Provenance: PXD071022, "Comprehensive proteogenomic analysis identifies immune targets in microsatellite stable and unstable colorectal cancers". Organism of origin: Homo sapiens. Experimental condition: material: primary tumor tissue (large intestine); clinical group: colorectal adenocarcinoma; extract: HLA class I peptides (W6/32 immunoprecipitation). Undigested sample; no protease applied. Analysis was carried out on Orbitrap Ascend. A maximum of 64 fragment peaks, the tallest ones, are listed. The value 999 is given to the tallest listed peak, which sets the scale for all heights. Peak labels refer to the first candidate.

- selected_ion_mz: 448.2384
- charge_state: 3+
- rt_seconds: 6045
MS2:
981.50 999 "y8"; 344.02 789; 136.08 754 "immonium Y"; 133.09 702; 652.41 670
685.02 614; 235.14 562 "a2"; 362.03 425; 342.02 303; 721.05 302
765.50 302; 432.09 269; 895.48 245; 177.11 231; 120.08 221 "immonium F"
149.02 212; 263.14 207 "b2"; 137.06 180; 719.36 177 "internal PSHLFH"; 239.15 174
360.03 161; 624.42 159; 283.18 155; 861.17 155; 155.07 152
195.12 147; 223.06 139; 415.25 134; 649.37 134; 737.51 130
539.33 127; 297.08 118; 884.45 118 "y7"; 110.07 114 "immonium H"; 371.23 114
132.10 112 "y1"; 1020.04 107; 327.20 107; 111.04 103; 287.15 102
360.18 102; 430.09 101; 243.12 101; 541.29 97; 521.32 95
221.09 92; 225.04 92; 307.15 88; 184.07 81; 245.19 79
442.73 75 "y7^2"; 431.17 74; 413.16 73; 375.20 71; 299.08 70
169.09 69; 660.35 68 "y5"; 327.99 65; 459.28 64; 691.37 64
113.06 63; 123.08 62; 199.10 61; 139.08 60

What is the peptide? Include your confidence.
VYVPSHLFHML
Match probability: 0.99